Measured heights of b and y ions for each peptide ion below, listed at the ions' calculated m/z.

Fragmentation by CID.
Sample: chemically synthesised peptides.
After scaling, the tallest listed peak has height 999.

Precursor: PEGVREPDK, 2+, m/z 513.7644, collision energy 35
147.113 36 = y1+
227.103 321 = b2+
262.140 36 = y2+
284.124 59 = b3+
334.672 12 = b6++
359.193 523 = y3+
372.206 24 = y6++
383.193 71 = b4+
400.717 523 = y7++
440.712 666 = b8++
465.238 262 = y8++
488.235 71 = y4+
539.294 155 = b5+
644.336 190 = y5+
668.336 725 = b6+
743.405 83 = y6+
765.389 59 = b7+
800.426 999 = y7+
880.416 785 = b8+
929.469 202 = y8+

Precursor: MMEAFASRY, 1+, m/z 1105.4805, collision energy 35
392.131 19 = b3+
425.214 19 = y3+
463.168 57 = b4+
496.251 38 = y4+
610.236 38 = b5+
643.320 38 = y5+
681.273 57 = b6+
714.357 999 = y6+
768.305 19 = b7+
843.400 57 = y7+
924.407 396 = b8+

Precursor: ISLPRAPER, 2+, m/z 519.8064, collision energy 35
175.119 430 = y1+
201.123 60 = b2+
304.162 20 = y2+
319.703 50 = b6++
363.206 200 = y6++
401.214 100 = y3+
411.260 200 = b4+
419.748 130 = y7++
463.264 150 = y8++
472.251 240 = y4+
567.361 110 = b5+
628.353 10 = y5+
638.398 40 = b6+
725.405 60 = y6+
735.451 30 = b7+
838.489 20 = y7+
864.494 999 = b8+
925.521 10 = y8+

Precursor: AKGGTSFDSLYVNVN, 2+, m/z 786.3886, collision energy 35
314.182 20 = b4+
346.172 110 = y3+
415.230 30 = b5+
445.241 80 = y4+
502.262 30 = b6+
608.304 150 = y5+
613.806 70 = b12++
649.330 160 = b7+
670.828 280 = b13++
720.362 999 = b14++
721.388 759 = y6+
750.870 50 = y14++
764.357 310 = b8+
808.420 30 = y7+
851.389 90 = b9+
923.447 40 = y8+
964.473 549 = b10+
1070.515 20 = y9+
1127.537 529 = b11+
1157.547 20 = y10+
1226.605 919 = b12+
1340.648 160 = b13+
1372.638 50 = y13+
1439.717 20 = b14+

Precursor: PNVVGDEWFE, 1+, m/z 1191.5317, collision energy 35
410.240 120 = b4+
481.208 30 = y3+
582.288 679 = b6+
711.331 360 = b7+
725.278 30 = y5+
782.299 190 = y6+
881.368 430 = y7+
897.410 749 = b8+
980.436 140 = y8+
1044.479 999 = b9+
1094.479 20 = y9+

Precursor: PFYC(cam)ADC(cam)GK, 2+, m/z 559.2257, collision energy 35
245.128 250 = b2+
364.165 230 = y3+
408.192 100 = b3+
437.165 30 = y7++
479.192 80 = y4+
510.699 50 = y8++
550.229 180 = y5+
568.222 20 = b4+
639.260 40 = b5+
710.260 280 = y6+
754.286 220 = b6+
873.323 999 = y7+
914.317 10 = b7+
1020.391 150 = y8+

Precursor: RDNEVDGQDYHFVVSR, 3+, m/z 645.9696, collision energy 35
258.114 70 = b4++
262.151 50 = y2+
272.135 30 = b2+
304.182 20 = y5++
361.219 120 = y3+
365.162 10 = b6++
372.711 310 = y6++
386.178 30 = b3+
393.672 20 = b7++
454.243 470 = y7++
457.702 30 = b8++
460.288 380 = y4+
511.756 50 = y8++
515.221 280 = b4+
575.786 50 = y9++
596.747 100 = b10++
604.296 739 = y10++
607.356 999 = y5+
614.289 220 = b5+
661.810 30 = y11++
665.276 390 = b11++
711.344 140 = y12++
729.316 679 = b6+
738.811 250 = b12++
744.415 370 = y6+
775.865 40 = y13++
786.338 60 = b7+
788.345 190 = b13++
832.887 30 = y14++
837.879 90 = b14++
881.395 60 = b15++
890.400 30 = y15++
907.478 80 = y7+
914.396 110 = b8+
1022.505 100 = y8+
1029.423 609 = b9+
1192.487 240 = b10+
1207.585 10 = y10+
1322.612 10 = y11+

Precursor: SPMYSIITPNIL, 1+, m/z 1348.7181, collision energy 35
456.282 40 = y4+
479.196 90 = b4+
557.329 60 = y5+
670.413 40 = y6+
679.312 150 = b6+
783.497 10 = y7+
792.396 330 = b7+
870.529 20 = y8+
893.444 430 = b8+
990.496 40 = b9+
1033.593 40 = y9+
1104.539 30 = b10+
1164.633 40 = y10+
1217.623 999 = b11+

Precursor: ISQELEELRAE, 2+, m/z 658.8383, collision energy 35
201.123 20 = b2+
219.098 150 = y2+
329.182 30 = b3+
373.688 10 = y6++
375.199 789 = y3+
430.230 40 = y7++
458.225 210 = b4+
488.283 450 = y4+
494.751 20 = y8++
549.793 999 = b9++
558.780 410 = y9++
571.309 330 = b5+
585.312 609 = b10++
602.296 80 = y10++
617.325 430 = y5+
700.351 150 = b6+
746.368 859 = y6+
829.394 250 = b7+
859.452 450 = y7+
942.478 440 = b8+
988.495 290 = y8+
1098.579 719 = b9+
1116.553 70 = y9+
1169.616 100 = b10+
1203.585 70 = y10+

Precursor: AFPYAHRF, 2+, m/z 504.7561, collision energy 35
166.086 40 = y1+
219.113 20 = b2+
322.187 20 = y2+
395.703 999 = y6++
422.217 310 = b7++
459.246 20 = y3+
469.238 20 = y7++
530.283 50 = y4+
693.347 30 = y5+
790.399 100 = y6+
843.426 20 = b7+

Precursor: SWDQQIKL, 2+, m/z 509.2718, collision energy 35
260.197 460 = y2+
274.119 450 = b2+
373.281 90 = y3+
389.146 100 = b3+
443.725 150 = b7++
465.756 60 = y7++
501.340 80 = y4+
517.204 20 = b4+
629.398 140 = y5+
645.263 90 = b5+
744.425 999 = y6+
758.347 679 = b6+
886.442 140 = b7+

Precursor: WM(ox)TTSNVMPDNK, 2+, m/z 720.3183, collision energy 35
261.156 120 = y2+
334.122 80 = b2+
376.183 20 = y3+
435.170 20 = b3+
473.235 999 = y4+
536.217 20 = b4+
604.276 290 = y5+
623.249 10 = b5+
627.279 20 = y11++
703.344 140 = y6+
737.292 10 = b6+
817.387 50 = y7+
836.361 110 = b7+
904.419 110 = y8+
967.401 320 = b8+
1005.467 70 = y9+
1106.515 340 = y10+
1179.481 90 = b10+
1253.550 10 = y11+
1293.524 30 = b11+